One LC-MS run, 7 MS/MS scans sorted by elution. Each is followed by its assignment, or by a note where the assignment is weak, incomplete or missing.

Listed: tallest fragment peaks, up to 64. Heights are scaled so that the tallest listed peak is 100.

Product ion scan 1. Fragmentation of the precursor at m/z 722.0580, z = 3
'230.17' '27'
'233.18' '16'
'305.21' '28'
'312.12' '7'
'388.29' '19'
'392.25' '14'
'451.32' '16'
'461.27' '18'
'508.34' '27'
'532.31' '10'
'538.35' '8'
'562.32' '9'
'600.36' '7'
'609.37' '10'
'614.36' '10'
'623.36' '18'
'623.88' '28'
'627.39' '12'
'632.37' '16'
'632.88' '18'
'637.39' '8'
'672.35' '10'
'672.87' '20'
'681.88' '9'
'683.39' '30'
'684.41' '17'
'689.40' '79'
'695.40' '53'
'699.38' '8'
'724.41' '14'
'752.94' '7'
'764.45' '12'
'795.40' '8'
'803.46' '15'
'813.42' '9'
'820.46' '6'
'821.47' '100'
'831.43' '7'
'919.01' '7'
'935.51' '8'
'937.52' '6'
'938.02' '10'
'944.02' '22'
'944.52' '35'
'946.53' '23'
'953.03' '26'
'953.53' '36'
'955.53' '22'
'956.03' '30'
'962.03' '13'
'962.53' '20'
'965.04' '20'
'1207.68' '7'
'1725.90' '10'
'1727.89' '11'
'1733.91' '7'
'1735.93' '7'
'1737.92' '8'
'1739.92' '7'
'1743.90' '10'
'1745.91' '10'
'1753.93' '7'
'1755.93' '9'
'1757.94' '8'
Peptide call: [+304.2071]-SS[+79.9663]THNK[+304.2071]PSEGK[+304.2071] (0.70); or [+304.2071]-SST[+79.9663]HNK[+304.2071]PSEGK[+304.2071] (0.25)
Positional isomers that this scan does not fully resolve.
Ion assignments under the best match:
'230.17' '27' ?
'233.18' '16' ?
'305.21' '28' intact tag
'312.12' '7' ?
'388.29' '19' ?
'392.25' '14' b1
'451.32' '16' y1
'461.27' '18' b2-H3PO4
'508.34' '27' y2
'532.31' '10' ?
'538.35' '8' ?
'562.32' '9' b3-H3PO4
'600.36' '7' ?
'609.37' '10' ?
'614.36' '10' ?
'623.36' '18' b6-H3PO4^2
'623.88' '28' ?
'627.39' '12' y6^2
'632.37' '16' ?
'632.88' '18' ?
'637.39' '8' y3
'672.35' '10' b6^2
'672.87' '20' ?
'681.88' '9' ?
'683.39' '30' ?
'684.41' '17' y7^2
'689.40' '79' precursor-H3PO4^3
'695.40' '53' ?
'699.38' '8' b4-H3PO4
'724.41' '14' y4
'752.94' '7' y8^2
'764.45' '12' ?
'795.40' '8' ?
'803.46' '15' y9^2
'813.42' '9' b5-H3PO4
'820.46' '6' ?
'821.47' '100' y5
'831.43' '7' ?
'919.01' '7' ?
'935.51' '8' ?
'937.52' '6' ?
'938.02' '10' ?
'944.02' '22' ?
'944.52' '35' ?
'946.53' '23' ?
'953.03' '26' ?
'953.53' '36' ?
'955.53' '22' ?
'956.03' '30' ?
'962.03' '13' ?
'962.53' '20' ?
'965.04' '20' ?
'1207.68' '7' ?
'1725.90' '10' ?
'1727.89' '11' ?
'1733.91' '7' ?
'1735.93' '7' ?
'1737.92' '8' ?
'1739.92' '7' ?
'1743.90' '10' ?
'1745.91' '10' ?
'1753.93' '7' ?
'1755.93' '9' ?
'1757.94' '8' ?

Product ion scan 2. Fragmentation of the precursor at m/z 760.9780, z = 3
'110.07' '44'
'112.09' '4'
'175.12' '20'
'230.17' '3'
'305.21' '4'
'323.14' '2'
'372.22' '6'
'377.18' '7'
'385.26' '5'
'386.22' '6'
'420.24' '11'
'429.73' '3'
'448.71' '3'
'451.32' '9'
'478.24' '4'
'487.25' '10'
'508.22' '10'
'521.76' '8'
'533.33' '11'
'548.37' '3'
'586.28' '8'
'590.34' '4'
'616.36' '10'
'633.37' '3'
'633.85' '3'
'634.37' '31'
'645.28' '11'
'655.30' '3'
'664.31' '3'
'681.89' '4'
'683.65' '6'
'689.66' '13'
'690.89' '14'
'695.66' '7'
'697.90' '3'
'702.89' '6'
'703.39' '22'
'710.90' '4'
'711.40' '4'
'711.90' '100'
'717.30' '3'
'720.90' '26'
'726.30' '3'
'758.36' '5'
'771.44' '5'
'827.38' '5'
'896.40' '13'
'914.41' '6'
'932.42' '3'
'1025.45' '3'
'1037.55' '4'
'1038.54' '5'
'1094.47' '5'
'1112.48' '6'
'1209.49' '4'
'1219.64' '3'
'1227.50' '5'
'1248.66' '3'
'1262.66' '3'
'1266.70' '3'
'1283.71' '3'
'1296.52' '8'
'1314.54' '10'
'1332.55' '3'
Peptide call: [+304.2071]-DLTHSDS[+79.9663]ESS[+79.9663]LHMSDR (0.70); or [+304.2071]-DLTHS[+79.9663]DSESS[+79.9663]LHMSDR (0.15); or [+304.2071]-DLTHSDS[+79.9663]ES[+79.9663]SLHMSDR (0.05)
Positional isomers that this scan does not fully resolve.
Ion assignments under the best match:
'110.07' '44' Imm-H
'112.09' '4' Imm-R-NH3
'175.12' '20' y1
'230.17' '3' ?
'305.21' '4' intact tag
'323.14' '2' y5^2
'372.22' '6' ?
'377.18' '7' y3
'385.26' '5' ?
'386.22' '6' b4^2
'420.24' '11' b1
'429.73' '3' b5^2
'448.71' '3' ?
'451.32' '9' ?
'478.24' '4' b6-H2O^2
'487.25' '10' b6^2
'508.22' '10' y4
'521.76' '8' b7-H3PO4^2
'533.33' '11' b2
'548.37' '3' ?
'586.28' '8' b8-H3PO4^2
'590.34' '4' ?
'616.36' '10' b3-H2O
'633.37' '3' ?
'633.85' '3' ?
'634.37' '31' b3
'645.28' '11' y5
'655.30' '3' ?
'664.31' '3' ?
'681.89' '4' ?
'683.65' '6' ?
'689.66' '13' ?
'690.89' '14' ?
'695.66' '7' ?
'697.90' '3' ?
'702.89' '6' ?
'703.39' '22' ?
'710.90' '4' ?
'711.40' '4' ?
'711.90' '100' ?
'717.30' '3' ?
'720.90' '26' ?
'726.30' '3' ?
'758.36' '5' y6
'771.44' '5' b4
'827.38' '5' y7-H3PO4
'896.40' '13' ?
'914.41' '6' y8-H3PO4
'932.42' '3' ?
'1025.45' '3' ?
'1037.55' '4' ?
'1038.54' '5' ?
'1094.47' '5' ?
'1112.48' '6' ?
'1209.49' '4' ?
'1219.64' '3' ?
'1227.50' '5' ?
'1248.66' '3' ?
'1262.66' '3' ?
'1266.70' '3' ?
'1283.71' '3' ?
'1296.52' '8' ?
'1314.54' '10' ?
'1332.55' '3' ?

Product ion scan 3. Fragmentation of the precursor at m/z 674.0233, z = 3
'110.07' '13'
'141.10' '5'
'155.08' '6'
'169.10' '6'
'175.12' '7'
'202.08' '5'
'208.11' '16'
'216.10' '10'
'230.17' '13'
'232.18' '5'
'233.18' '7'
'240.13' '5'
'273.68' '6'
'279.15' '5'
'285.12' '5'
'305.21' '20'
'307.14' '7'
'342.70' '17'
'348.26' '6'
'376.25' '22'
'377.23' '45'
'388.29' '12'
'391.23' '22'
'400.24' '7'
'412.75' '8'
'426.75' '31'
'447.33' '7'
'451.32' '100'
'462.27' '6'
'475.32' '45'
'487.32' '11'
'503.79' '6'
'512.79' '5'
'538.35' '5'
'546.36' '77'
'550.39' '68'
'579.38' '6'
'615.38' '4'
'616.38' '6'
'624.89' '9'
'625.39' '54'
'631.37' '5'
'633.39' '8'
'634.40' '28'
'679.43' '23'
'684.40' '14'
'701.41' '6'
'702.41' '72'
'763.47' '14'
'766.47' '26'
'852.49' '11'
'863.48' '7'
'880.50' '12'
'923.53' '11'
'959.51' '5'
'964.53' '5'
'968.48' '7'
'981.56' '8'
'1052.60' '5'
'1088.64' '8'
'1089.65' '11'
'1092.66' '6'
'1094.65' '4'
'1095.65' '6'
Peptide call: [+304.2071]-AVASS[+79.9663]PAATNSEVK[+304.2071] (0.98)
Elemental formula: C71[13C]14H145N18[15N]4O31P | Monoisotopic mass: 2019.0535 Da
Ion assignments:
'110.07' '13' ?
'141.10' '5' PA-CO internal
'155.08' '6' ?
'169.10' '6' PA internal
'175.12' '7' ?
'202.08' '5' NS internal
'208.11' '16' ?
'216.10' '10' TN internal
'230.17' '13' ?
'232.18' '5' ?
'233.18' '7' ?
'240.13' '5' PAA internal
'273.68' '6' ?
'279.15' '5' ?
'285.12' '5' ?
'305.21' '20' intact tag
'307.14' '7' ?
'342.70' '17' ?
'348.26' '6' a1
'376.25' '22' b1
'377.23' '45' ?
'388.29' '12' ?
'391.23' '22' ?
'400.24' '7' ?
'412.75' '8' ?
'426.75' '31' ?
'447.33' '7' a2
'451.32' '100' y1
'462.27' '6' ?
'475.32' '45' b2
'487.32' '11' ?
'503.79' '6' ?
'512.79' '5' ?
'538.35' '5' ?
'546.36' '77' b3
'550.39' '68' y2
'579.38' '6' ?
'615.38' '4' b4-H2O
'616.38' '6' ?
'624.89' '9' ?
'625.39' '54' ?
'631.37' '5' ?
'633.39' '8' b4
'634.40' '28' ?
'679.43' '23' y3
'684.40' '14' ?
'701.41' '6' ?
'702.41' '72' b5-H3PO4
'763.47' '14' ?
'766.47' '26' y4
'852.49' '11' ?
'863.48' '7' y5-NH3
'880.50' '12' y5
'923.53' '11' ?
'959.51' '5' ?
'964.53' '5' y6-NH3
'968.48' '7' b7
'981.56' '8' y6
'1052.60' '5' y7
'1088.64' '8' ?
'1089.65' '11' ?
'1092.66' '6' ?
'1094.65' '4' ?
'1095.65' '6' ?

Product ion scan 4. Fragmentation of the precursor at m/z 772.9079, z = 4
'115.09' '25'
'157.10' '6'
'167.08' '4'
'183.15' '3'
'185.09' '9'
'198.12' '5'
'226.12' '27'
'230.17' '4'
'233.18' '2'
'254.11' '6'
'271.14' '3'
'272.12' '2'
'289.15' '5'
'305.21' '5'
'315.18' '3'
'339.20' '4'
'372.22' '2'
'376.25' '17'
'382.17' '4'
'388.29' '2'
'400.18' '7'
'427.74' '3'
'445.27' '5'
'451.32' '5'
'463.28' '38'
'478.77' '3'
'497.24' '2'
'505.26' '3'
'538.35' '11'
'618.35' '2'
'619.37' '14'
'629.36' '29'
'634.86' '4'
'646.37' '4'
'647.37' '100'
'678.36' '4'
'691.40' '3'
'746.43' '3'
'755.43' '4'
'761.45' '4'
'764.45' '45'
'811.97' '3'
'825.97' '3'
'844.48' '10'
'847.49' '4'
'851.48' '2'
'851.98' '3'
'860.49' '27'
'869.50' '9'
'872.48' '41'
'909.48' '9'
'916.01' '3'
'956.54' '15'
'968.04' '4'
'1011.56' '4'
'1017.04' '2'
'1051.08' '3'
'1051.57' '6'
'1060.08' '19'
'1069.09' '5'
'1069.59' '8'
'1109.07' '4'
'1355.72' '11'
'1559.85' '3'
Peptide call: [+304.2071]-ASPSPQPSSQPLQIHRQT[+79.9663]PESK[+304.2071] (0.99)
Elemental formula: C118[13C]14H217N34[15N]4O44P | Monoisotopic mass: 3087.6000 Da
Ion assignments:
'115.09' '25' ?
'157.10' '6' SP-CO internal
'167.08' '4' SP-H2O internal
'183.15' '3' ?
'185.09' '9' SP internal
'198.12' '5' PQ-CO internal
'226.12' '27' PQ internal
'230.17' '4' ?
'233.18' '2' ?
'254.11' '6' SPS-H2O internal
'271.14' '3' ?
'272.12' '2' SPS internal
'289.15' '5' ?
'305.21' '5' intact tag
'315.18' '3' ?
'339.20' '4' QPL internal
'372.22' '2' ?
'376.25' '17' b1
'382.17' '4' ?
'388.29' '2' ?
'400.18' '7' QPSS internal
'427.74' '3' ?
'445.27' '5' b2-H2O
'451.32' '5' y1
'463.28' '38' b2
'478.77' '3' ?
'497.24' '2' PQPSS internal
'505.26' '3' ?
'538.35' '11' y2
'618.35' '2' ?
'619.37' '14' a4
'629.36' '29' b4-H2O
'634.86' '4' y8-H3PO4^2
'646.37' '4' ?
'647.37' '100' b4
'678.36' '4' ?
'691.40' '3' y9-H3PO4^2
'746.43' '3' y4-H2O
'755.43' '4' y10-H3PO4^2
'761.45' '4' ?
'764.45' '45' y4
'811.97' '3' y11-H3PO4^2
'825.97' '3' ?
'844.48' '10' a6
'847.49' '4' y5-H3PO4
'851.48' '2' ?
'851.98' '3' ?
'860.49' '27' y12-H3PO4^2
'869.50' '9' ?
'872.48' '41' b6
'909.48' '9' y12^2
'916.01' '3' ?
'956.54' '15' ?
'968.04' '4' y14-H3PO4^2
'1011.56' '4' y15-H3PO4^2
'1017.04' '2' y14^2
'1051.08' '3' ?
'1051.57' '6' ?
'1060.08' '19' y16-H3PO4^2
'1069.09' '5' ?
'1069.59' '8' ?
'1109.07' '4' y16^2
'1355.72' '11' ?
'1559.85' '3' ?

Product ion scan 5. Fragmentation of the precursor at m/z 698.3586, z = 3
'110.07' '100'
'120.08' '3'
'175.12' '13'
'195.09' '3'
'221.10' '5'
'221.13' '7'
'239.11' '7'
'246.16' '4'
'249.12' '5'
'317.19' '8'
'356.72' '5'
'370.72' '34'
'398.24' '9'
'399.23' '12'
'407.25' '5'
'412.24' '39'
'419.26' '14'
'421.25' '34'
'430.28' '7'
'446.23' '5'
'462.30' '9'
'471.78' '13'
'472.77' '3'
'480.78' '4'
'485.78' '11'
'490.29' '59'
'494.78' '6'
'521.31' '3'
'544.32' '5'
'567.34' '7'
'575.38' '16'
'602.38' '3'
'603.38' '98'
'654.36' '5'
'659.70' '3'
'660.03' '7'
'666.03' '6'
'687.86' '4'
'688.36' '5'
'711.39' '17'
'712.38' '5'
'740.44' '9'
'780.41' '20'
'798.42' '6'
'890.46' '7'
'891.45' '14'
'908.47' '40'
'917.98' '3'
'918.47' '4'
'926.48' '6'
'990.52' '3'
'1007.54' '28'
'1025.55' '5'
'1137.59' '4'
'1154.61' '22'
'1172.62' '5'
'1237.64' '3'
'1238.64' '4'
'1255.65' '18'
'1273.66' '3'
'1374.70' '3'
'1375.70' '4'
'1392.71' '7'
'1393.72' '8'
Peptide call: [+304.2071]-NAIHT[+79.9663]FVQSGSHLAAR (0.50); or [+304.2071]-NAIHTFVQS[+79.9663]GSHLAAR (0.45)
Positional isomers that this scan does not fully resolve.
Ion assignments under the best match:
'110.07' '100' Imm-H
'120.08' '3' Imm-F
'175.12' '13' y1
'195.09' '3' ?
'221.10' '5' ?
'221.13' '7' ?
'239.11' '7' ?
'246.16' '4' y2
'249.12' '5' ?
'317.19' '8' y3
'356.72' '5' ?
'370.72' '34' b4^2
'398.24' '9' ?
'399.23' '12' ?
'407.25' '5' ?
'412.24' '39' b5-H3PO4^2
'419.26' '14' b1
'421.25' '34' ?
'430.28' '7' y4
'446.23' '5' ?
'462.30' '9' a2
'471.78' '13' ?
'472.77' '3' ?
'480.78' '4' ?
'485.78' '11' b6-H3PO4^2
'490.29' '59' b2
'494.78' '6' ?
'521.31' '3' ?
'544.32' '5' ?
'567.34' '7' y5
'575.38' '16' a3
'602.38' '3' ?
'603.38' '98' b3
'654.36' '5' y6
'659.70' '3' ?
'660.03' '7' ?
'666.03' '6' ?
'687.86' '4' ?
'688.36' '5' ?
'711.39' '17' y7
'712.38' '5' ?
'740.44' '9' b4
'780.41' '20' y8-H2O
'798.42' '6' y8
'890.46' '7' ?
'891.45' '14' ?
'908.47' '40' y9-H2O
'917.98' '3' ?
'918.47' '4' ?
'926.48' '6' y9
'990.52' '3' ?
'1007.54' '28' y10-H2O
'1025.55' '5' y10
'1137.59' '4' ?
'1154.61' '22' y11-H2O
'1172.62' '5' y11
'1237.64' '3' ?
'1238.64' '4' ?
'1255.65' '18' y12-H3PO4
'1273.66' '3' ?
'1374.70' '3' ?
'1375.70' '4' ?
'1392.71' '7' y13-H3PO4
'1393.72' '8' y13-H3PO4 iso1

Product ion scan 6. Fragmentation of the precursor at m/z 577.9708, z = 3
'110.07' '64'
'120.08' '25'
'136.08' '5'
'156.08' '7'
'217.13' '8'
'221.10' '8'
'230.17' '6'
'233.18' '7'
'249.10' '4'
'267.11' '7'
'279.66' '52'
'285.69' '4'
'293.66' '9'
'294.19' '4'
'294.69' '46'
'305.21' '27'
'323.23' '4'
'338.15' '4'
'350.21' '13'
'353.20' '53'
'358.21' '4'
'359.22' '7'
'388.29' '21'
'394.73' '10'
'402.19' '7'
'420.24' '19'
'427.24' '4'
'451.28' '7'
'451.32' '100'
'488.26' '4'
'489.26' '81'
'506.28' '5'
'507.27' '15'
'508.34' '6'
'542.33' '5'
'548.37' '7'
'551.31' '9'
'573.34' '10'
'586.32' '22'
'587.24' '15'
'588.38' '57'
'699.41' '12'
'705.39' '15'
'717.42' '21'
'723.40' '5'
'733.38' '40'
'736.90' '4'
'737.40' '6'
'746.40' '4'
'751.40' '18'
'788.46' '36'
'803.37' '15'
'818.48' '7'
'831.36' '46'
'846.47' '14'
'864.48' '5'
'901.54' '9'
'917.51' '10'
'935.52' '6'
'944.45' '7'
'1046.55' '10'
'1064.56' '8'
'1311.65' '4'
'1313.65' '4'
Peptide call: [+304.2071]-DS[+79.9663]PFLAEHK[+304.2071] (0.99)
Elemental formula: C63[13C]14H121N14[15N]4O24P | Monoisotopic mass: 1730.8890 Da
Ion assignments:
'110.07' '64' Imm-H
'120.08' '25' Imm-F
'136.08' '5' ?
'156.08' '7' ?
'217.13' '8' ?
'221.10' '8' ?
'230.17' '6' ?
'233.18' '7' ?
'249.10' '4' EH-H2O internal
'267.11' '7' EH internal
'279.66' '52' ?
'285.69' '4' ?
'293.66' '9' ?
'294.19' '4' ?
'294.69' '46' y2^2
'305.21' '27' intact tag
'323.23' '4' ?
'338.15' '4' AEH internal
'350.21' '13' y3-H2O^2
'353.20' '53' ?
'358.21' '4' PFL internal
'359.22' '7' y3^2
'388.29' '21' ?
'394.73' '10' y4^2
'402.19' '7' ?
'420.24' '19' b1
'427.24' '4' ?
'451.28' '7' y5^2
'451.32' '100' y1
'488.26' '4' ?
'489.26' '81' b2-H3PO4
'506.28' '5' ?
'507.27' '15' ?
'508.34' '6' ?
'542.33' '5' ?
'548.37' '7' ?
'551.31' '9' ?
'573.34' '10' y7^2
'586.32' '22' b3-H3PO4
'587.24' '15' b2
'588.38' '57' y2
'699.41' '12' y3-H2O
'705.39' '15' ?
'717.42' '21' y3
'723.40' '5' ?
'733.38' '40' b4-H3PO4
'736.90' '4' ?
'737.40' '6' ?
'746.40' '4' ?
'751.40' '18' ?
'788.46' '36' y4
'803.37' '15' a4
'818.48' '7' ?
'831.36' '46' b4
'846.47' '14' b5-H3PO4
'864.48' '5' ?
'901.54' '9' y5
'917.51' '10' b6-H3PO4
'935.52' '6' ?
'944.45' '7' b5
'1046.55' '10' b7-H3PO4
'1064.56' '8' ?
'1311.65' '4' ?
'1313.65' '4' ?

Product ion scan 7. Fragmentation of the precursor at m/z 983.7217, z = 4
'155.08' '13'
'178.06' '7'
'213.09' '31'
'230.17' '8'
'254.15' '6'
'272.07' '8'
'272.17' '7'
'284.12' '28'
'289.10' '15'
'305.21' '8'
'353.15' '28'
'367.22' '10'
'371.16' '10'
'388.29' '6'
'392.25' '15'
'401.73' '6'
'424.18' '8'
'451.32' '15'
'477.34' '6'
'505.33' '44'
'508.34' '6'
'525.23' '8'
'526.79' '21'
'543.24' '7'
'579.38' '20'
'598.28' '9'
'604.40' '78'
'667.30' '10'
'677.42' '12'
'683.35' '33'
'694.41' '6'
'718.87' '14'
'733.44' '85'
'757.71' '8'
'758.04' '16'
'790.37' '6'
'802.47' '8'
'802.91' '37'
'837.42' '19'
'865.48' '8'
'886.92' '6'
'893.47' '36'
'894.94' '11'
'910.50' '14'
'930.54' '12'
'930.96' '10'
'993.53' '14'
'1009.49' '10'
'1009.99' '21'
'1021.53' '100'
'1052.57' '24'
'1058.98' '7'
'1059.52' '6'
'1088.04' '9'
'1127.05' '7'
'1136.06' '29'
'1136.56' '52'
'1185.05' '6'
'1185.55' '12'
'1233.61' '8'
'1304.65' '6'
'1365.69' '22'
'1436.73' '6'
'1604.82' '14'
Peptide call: [+304.2071]-SIVEC[+57.0215]QPDASATPGVGTADS[+79.9663]PAAPTDSRDDQK[+304.2071] (0.99)
Elemental formula: C147[13C]14H262N41[15N]4O64PS | Monoisotopic mass: 3930.8440 Da
Ion assignments:
'155.08' '13' PG internal
'178.06' '7' ?
'213.09' '31' PD internal
'230.17' '8' ?
'254.15' '6' PGV internal
'272.07' '8' ?
'272.17' '7' ?
'284.12' '28' PDA internal
'289.10' '15' C[+57.0215]Q internal
'305.21' '8' intact tag
'353.15' '28' ?
'367.22' '10' ?
'371.16' '10' PDAS internal
'388.29' '6' ?
'392.25' '15' b1
'401.73' '6' ?
'424.18' '8' ?
'451.32' '15' y1
'477.34' '6' a2
'505.33' '44' b2
'508.34' '6' ?
'525.23' '8' ?
'526.79' '21' y6^2
'543.24' '7' PDASAT internal
'579.38' '20' y2
'598.28' '9' ?
'604.40' '78' b3
'667.30' '10' ?
'677.42' '12' ?
'683.35' '33' y9^2
'694.41' '6' y3
'718.87' '14' y10^2
'733.44' '85' b4
'757.71' '8' ?
'758.04' '16' ?
'790.37' '6' y20^3
'802.47' '8' ?
'802.91' '37' y12^2
'837.42' '19' y13-H3PO4^2
'865.48' '8' a5
'886.92' '6' ?
'893.47' '36' b5
'894.94' '11' y14-H3PO4^2
'910.50' '14' ?
'930.54' '12' ?
'930.96' '10' ?
'993.53' '14' a6
'1009.49' '10' y17-H3PO4^2
'1009.99' '21' y17-H3PO4^2 iso1
'1021.53' '100' b6
'1052.57' '24' y6
'1058.98' '7' ?
'1059.52' '6' ?
'1088.04' '9' ?
'1127.05' '7' ?
'1136.06' '29' y20-H3PO4^2
'1136.56' '52' y20-H3PO4^2 iso1
'1185.05' '6' y20^2
'1185.55' '12' y20^2 iso1
'1233.61' '8' b8
'1304.65' '6' b9
'1365.69' '22' y9
'1436.73' '6' y10
'1604.82' '14' y12

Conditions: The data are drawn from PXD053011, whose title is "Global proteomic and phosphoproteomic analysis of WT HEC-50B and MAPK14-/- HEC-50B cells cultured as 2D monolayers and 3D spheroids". The sample comes from Homo sapiens. Proteins were digested with trypsin. How were the spectra acquired? On Orbitrap Exploris 480, using HCD.